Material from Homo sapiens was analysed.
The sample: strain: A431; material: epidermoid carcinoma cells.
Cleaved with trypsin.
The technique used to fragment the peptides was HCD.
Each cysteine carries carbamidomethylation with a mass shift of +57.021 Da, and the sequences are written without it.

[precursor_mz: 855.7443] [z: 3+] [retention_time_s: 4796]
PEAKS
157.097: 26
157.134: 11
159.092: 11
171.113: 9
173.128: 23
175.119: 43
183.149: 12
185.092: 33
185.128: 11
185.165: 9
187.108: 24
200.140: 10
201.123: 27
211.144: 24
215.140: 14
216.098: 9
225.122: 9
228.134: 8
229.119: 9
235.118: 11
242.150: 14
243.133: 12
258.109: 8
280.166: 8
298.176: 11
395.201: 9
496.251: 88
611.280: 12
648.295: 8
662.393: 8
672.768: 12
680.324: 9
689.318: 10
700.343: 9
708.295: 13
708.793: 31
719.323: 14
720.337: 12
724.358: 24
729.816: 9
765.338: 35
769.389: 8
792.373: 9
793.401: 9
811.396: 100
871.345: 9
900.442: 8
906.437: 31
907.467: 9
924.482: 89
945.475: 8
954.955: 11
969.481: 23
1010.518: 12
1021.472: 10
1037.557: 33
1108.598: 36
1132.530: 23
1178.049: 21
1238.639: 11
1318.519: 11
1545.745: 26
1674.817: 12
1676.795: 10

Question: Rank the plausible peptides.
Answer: LPSISCPHECFEAILSLDTGYR
P(correct): 99%

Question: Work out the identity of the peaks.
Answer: 157.097 is internal-PS-CO; 157.134 is internal-AI-CO; 173.128 is internal-SI-CO; 175.119 is y1; 183.149 is a2; 185.092 is internal-PS; 185.128 is internal-AI; 201.123 is internal-SI; 211.144 is b2; 229.119 is internal-LD; 235.118 is internal-PH; 280.166 is b3-H2O; 298.176 is b3; 395.201 is y3; 496.251 is y4; 611.280 is y5; 724.358 is y6; 811.396 is y7; 907.467 is y8-NH3; 924.482 is y8; 1021.472 is b9; 1037.557 is y9; 1108.598 is y10; 1178.049 is y20^2

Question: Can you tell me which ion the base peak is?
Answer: Ion: y7. m/z: 811.396. Corresponds to the last 7 residues (SLDTGYR), charge 1+.

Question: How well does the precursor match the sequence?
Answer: m/z (calc) = 855.7419; error = +2.8 ppm.

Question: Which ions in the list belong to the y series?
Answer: y1, y3, y4, y5, y6, y7, y8, y9, y10 and y20.

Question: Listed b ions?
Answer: b2, b3 and b9.